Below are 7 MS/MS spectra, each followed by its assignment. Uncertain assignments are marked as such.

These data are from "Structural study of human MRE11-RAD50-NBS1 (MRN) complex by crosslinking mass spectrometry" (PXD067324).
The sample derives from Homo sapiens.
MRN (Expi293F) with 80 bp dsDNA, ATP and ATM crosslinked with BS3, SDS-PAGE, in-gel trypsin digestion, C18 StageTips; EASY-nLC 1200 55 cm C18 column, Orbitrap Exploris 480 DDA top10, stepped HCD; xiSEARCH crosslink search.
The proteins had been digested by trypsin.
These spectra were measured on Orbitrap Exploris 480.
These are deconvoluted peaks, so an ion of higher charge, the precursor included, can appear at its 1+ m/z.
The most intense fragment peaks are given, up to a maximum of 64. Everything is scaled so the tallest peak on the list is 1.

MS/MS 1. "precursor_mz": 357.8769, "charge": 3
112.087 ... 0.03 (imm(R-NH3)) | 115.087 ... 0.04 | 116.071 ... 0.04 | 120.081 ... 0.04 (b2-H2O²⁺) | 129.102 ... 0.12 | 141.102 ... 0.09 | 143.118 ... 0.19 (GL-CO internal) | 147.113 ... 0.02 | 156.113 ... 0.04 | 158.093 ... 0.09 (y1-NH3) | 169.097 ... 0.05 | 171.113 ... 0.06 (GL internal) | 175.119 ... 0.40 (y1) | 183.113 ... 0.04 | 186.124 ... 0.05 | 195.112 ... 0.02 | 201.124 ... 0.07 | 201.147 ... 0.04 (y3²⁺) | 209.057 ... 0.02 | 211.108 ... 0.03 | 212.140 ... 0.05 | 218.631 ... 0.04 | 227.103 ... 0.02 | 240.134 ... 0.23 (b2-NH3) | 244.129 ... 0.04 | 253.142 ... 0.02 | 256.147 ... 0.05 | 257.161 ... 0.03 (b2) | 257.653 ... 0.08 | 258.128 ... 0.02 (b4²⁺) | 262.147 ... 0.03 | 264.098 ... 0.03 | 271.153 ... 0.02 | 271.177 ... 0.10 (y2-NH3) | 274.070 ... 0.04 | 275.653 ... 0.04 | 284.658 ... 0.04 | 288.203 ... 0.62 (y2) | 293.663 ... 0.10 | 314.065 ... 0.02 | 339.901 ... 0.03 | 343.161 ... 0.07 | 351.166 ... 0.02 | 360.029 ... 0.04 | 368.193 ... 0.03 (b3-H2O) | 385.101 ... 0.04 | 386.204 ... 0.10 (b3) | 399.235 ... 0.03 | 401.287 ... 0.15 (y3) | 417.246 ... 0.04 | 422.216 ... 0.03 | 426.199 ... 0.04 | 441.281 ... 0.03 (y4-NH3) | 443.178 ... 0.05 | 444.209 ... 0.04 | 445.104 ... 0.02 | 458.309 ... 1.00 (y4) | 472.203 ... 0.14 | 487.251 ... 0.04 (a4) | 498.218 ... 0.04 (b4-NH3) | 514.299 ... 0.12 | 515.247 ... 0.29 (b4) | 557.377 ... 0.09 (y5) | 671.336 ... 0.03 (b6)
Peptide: (+57.02)-AKEEVGLLR
Posterior probability: 40%
Close rivals: AK(+57.02)EEVGLLR, probability 30%
These differ only in where the modification sits.

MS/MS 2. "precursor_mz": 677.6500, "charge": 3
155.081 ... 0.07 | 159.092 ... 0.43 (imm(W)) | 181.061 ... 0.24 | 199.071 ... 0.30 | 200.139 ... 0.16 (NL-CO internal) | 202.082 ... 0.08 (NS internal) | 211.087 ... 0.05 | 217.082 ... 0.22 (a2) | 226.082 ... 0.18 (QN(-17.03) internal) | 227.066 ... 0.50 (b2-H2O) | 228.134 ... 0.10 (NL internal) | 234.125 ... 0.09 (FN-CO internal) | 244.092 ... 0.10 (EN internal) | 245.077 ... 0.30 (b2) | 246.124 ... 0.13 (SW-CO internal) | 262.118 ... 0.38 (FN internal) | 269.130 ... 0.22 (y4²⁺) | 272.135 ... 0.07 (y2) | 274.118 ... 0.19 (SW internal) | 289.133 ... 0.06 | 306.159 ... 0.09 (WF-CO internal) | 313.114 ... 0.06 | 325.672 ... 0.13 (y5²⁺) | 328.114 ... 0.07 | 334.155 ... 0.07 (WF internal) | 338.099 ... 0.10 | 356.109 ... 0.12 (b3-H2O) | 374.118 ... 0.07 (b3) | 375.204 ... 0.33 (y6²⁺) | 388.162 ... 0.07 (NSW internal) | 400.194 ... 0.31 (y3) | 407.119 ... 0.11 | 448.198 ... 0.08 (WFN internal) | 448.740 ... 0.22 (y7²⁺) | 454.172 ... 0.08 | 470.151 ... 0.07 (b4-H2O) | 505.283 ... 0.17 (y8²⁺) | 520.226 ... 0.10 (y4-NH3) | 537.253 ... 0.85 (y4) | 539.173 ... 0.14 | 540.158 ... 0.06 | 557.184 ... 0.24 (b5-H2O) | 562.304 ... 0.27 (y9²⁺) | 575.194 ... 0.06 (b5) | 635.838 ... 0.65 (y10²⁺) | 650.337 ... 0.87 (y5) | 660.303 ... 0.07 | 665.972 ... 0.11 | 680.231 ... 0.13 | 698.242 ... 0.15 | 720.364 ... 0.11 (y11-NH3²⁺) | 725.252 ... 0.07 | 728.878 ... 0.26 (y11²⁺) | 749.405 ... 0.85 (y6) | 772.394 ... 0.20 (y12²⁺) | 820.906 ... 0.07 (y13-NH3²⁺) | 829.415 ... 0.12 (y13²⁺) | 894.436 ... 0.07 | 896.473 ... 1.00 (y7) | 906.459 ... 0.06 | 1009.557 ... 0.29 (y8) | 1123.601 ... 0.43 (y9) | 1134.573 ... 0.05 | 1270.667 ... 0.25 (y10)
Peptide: EDENSWFNLFVIHQN(-17.03)R
Posterior probability: 60%
Close rivals: EDENSWFNLFVIHQ(-17.03)NR, probability 10%
These differ only in where the modification sits.

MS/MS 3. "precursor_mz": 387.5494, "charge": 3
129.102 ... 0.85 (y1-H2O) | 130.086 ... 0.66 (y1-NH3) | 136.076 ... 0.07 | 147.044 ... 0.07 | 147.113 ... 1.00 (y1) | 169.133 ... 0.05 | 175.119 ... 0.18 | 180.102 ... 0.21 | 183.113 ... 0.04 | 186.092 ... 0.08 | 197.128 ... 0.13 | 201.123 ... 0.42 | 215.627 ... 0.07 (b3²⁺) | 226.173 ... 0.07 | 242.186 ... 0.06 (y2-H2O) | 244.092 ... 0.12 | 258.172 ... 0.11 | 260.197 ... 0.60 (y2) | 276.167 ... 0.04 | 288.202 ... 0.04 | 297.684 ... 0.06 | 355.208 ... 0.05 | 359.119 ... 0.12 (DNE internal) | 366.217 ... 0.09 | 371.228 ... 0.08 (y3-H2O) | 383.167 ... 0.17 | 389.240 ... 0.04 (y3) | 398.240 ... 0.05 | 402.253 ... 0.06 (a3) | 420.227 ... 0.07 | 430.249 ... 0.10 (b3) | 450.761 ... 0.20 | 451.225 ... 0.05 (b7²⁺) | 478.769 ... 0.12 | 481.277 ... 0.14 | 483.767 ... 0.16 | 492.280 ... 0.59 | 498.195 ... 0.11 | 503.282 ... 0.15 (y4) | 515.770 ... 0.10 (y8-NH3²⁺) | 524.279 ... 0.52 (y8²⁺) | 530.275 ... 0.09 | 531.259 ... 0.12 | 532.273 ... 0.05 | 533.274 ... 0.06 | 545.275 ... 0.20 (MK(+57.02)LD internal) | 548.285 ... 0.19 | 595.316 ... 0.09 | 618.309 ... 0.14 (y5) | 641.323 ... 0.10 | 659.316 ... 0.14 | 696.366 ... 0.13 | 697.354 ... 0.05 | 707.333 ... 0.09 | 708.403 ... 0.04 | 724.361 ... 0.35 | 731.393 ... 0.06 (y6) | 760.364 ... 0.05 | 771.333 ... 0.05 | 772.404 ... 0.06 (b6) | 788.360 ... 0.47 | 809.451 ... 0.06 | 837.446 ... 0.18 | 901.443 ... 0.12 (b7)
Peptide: IMK(+57.02)LDNEIK
Posterior probability: 60%
Close rivals: IM(+57.02)KLDNEIK, probability 10%
These differ only in where the modification sits.

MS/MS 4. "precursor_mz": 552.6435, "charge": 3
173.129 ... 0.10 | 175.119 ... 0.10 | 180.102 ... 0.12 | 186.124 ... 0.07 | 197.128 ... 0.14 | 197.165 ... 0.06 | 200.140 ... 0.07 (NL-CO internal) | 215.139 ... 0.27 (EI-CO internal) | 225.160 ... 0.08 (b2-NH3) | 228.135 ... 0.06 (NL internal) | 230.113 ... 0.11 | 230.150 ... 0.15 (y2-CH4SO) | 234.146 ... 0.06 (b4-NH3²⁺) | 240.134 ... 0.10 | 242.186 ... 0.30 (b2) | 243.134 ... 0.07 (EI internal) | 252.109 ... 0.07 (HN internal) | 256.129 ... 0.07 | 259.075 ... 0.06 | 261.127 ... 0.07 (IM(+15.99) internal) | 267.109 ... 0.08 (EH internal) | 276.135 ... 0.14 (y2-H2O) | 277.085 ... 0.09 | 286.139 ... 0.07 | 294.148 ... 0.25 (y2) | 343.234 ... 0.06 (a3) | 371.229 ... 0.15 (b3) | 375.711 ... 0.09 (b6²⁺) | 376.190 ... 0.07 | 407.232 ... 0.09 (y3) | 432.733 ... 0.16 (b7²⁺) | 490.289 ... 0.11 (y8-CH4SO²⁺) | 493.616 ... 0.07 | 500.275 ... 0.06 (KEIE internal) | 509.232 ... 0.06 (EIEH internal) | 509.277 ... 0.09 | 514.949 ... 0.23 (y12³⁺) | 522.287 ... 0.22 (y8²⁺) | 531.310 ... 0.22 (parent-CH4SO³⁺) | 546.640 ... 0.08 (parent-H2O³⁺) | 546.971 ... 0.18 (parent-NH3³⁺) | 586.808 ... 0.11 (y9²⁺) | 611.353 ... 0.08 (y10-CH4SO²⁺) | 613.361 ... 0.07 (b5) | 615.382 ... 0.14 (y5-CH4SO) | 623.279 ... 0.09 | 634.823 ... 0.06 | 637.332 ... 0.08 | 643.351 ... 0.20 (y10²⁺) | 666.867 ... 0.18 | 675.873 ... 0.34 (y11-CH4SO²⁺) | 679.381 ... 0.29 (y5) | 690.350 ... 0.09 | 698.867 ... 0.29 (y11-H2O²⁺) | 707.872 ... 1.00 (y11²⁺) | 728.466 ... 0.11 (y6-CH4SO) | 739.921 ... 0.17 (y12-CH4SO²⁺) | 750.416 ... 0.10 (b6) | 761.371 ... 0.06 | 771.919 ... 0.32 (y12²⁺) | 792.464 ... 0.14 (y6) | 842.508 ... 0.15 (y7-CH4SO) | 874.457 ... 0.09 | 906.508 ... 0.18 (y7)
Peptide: LKEIEHNLSK(+57.02)IM(+15.99)K
Posterior probability: 75%

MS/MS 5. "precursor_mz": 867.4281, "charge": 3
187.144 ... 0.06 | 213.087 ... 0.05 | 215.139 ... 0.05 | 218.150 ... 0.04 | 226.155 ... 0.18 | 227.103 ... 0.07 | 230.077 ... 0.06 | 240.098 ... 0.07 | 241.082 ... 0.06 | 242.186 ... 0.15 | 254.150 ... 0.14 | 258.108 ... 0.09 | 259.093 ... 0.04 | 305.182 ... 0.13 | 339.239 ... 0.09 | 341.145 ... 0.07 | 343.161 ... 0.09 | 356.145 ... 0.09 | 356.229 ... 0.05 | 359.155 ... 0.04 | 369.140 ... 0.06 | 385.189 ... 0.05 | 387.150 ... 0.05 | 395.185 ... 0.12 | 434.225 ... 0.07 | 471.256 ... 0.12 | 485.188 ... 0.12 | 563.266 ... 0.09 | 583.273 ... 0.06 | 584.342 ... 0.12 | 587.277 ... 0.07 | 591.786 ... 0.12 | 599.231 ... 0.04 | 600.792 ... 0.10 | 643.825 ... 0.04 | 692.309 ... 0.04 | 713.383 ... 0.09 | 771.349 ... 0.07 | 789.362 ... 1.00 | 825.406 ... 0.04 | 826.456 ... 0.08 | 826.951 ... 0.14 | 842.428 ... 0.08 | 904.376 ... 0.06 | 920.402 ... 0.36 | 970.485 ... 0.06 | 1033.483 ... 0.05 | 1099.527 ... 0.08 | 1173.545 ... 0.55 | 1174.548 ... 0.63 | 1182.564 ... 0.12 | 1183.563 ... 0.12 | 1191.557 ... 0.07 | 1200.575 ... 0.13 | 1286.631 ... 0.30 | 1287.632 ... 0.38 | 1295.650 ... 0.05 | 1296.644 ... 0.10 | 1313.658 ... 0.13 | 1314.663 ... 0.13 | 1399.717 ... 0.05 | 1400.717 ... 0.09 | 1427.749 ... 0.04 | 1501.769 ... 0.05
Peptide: unidentified

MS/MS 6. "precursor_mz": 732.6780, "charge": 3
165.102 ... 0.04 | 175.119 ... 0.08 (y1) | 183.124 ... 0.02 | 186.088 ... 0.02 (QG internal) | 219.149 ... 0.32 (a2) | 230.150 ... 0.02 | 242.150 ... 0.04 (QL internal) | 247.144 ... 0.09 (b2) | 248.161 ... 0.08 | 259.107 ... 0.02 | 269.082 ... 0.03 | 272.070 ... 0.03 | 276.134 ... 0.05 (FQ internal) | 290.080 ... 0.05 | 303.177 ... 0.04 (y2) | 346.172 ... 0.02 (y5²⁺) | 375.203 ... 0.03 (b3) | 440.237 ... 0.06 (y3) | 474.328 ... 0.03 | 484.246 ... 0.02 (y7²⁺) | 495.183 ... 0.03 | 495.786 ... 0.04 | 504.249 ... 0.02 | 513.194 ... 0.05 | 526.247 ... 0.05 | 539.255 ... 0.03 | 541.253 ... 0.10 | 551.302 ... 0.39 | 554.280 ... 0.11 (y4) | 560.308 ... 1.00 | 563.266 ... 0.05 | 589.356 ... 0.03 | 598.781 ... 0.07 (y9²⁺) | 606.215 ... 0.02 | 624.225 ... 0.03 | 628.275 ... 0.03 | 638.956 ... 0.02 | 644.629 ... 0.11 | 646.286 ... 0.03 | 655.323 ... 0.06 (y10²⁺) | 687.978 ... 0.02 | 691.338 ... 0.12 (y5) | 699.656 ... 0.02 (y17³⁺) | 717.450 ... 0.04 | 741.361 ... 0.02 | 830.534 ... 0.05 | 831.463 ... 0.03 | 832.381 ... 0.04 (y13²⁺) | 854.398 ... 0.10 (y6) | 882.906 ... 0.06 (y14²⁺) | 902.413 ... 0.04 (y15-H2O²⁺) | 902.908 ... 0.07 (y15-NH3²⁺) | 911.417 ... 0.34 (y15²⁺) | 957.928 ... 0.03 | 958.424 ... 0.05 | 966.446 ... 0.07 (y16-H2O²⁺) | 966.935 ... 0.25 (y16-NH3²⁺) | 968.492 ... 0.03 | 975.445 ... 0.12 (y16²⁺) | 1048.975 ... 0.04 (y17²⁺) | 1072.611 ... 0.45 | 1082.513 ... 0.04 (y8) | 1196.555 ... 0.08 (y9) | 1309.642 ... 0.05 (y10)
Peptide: VFQGTD(-18.01)EQLNDLYHNHQR
Posterior probability: 45%
Close rivals: VFQGTDE(-18.01)QLNDLYHNHQR, probability 40%
These differ only in where the modification sits.

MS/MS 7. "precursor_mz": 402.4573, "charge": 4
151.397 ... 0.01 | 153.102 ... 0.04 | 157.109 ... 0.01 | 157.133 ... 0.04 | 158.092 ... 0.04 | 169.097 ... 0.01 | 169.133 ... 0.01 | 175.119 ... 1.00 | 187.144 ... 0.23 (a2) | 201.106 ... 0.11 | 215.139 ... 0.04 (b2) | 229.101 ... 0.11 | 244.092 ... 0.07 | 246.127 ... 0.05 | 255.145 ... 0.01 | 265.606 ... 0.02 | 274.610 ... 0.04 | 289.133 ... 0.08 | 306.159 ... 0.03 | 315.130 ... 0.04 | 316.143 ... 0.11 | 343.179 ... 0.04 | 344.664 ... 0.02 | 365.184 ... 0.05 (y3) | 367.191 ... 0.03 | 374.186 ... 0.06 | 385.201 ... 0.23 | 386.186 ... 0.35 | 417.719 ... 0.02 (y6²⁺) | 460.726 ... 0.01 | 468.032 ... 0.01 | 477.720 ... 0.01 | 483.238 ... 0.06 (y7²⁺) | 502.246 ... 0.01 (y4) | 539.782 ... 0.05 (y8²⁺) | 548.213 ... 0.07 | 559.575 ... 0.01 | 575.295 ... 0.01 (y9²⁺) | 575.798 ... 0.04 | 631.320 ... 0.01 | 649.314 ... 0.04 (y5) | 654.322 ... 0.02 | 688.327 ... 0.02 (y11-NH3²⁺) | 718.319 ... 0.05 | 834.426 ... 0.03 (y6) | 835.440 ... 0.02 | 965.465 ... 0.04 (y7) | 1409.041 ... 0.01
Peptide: TLDQAIMK(+57.02)FHSMK
Posterior probability: 75%